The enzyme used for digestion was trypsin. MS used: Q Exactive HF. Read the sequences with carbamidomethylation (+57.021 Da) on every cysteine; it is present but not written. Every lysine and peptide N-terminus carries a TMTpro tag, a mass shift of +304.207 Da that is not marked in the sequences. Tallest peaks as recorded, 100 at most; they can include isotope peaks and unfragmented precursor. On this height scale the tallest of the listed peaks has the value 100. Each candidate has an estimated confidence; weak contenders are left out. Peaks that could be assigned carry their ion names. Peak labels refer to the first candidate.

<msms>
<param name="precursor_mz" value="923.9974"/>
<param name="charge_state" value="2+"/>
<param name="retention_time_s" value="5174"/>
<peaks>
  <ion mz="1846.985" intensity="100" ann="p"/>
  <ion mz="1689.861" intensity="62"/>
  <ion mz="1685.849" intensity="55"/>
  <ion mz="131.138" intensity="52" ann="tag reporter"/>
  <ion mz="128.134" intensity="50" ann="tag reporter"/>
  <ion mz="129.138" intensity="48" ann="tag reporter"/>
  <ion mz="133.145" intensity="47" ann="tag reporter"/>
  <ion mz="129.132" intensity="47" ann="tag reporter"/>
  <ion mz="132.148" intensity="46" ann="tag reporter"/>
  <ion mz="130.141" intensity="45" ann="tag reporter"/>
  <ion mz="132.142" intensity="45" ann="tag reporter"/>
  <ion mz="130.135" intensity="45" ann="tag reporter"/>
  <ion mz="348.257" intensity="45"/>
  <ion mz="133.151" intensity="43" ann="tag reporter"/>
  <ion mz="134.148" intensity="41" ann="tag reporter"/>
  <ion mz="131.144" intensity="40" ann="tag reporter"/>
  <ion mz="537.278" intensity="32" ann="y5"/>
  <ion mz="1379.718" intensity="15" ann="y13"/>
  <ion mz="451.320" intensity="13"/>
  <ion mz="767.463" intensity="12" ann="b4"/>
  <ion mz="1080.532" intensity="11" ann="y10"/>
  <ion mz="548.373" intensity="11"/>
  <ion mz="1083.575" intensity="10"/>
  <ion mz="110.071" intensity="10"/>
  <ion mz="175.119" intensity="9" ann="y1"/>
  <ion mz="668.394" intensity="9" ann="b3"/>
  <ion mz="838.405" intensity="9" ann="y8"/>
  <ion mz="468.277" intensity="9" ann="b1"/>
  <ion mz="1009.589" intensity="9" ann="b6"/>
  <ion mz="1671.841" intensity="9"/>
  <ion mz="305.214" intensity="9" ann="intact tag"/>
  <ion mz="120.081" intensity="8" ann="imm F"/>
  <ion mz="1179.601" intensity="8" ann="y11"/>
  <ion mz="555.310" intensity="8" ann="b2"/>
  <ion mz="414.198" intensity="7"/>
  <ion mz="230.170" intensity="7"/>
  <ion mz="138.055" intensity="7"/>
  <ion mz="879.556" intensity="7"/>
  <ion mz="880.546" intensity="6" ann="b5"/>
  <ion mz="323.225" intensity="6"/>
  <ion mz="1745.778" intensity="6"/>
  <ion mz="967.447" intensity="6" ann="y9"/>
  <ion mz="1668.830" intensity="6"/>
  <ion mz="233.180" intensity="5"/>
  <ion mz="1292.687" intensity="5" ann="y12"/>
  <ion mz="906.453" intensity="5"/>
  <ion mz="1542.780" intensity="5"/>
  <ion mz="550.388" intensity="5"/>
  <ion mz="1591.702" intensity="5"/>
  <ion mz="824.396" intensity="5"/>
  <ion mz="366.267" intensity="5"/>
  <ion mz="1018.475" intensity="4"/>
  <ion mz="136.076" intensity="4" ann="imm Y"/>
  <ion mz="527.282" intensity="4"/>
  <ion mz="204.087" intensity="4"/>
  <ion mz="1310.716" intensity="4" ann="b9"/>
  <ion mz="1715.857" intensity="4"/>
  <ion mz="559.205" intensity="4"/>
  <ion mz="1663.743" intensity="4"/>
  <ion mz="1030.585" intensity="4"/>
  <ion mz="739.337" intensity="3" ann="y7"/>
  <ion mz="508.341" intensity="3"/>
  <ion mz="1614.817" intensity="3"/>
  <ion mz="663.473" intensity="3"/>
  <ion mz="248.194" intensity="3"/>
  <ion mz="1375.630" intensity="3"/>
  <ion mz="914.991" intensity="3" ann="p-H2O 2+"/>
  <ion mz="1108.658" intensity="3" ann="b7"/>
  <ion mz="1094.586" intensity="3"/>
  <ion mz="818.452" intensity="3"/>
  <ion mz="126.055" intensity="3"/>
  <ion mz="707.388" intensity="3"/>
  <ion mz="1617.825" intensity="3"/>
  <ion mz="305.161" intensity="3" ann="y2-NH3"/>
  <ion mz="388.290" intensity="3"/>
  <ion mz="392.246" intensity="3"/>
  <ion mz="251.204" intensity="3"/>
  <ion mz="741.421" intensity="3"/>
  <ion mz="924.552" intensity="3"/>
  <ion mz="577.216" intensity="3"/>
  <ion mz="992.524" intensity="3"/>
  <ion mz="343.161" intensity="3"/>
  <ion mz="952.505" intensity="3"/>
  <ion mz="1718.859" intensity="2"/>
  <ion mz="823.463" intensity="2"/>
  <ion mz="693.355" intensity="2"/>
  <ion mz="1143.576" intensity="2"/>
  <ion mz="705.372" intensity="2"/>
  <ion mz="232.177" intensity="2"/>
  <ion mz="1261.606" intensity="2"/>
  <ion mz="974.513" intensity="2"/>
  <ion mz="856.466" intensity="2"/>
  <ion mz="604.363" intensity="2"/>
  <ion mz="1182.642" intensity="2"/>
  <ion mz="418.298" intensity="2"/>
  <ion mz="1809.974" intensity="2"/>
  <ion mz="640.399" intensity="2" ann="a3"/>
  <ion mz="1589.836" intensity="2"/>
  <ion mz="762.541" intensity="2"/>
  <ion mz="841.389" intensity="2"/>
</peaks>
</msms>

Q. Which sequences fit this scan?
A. YSLVLEVSDSGAFR [99%]

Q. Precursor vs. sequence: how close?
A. Computed m/z 923.9971, giving +0.3 ppm error.

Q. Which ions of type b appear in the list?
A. b1, b2, b3, b4, b5, b6, b7 and b9.

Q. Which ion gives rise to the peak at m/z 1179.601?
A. m/z 1179.601 is labelled y11, which refers to the last 11 residues (VLEVSDSGAFR), charge 1+.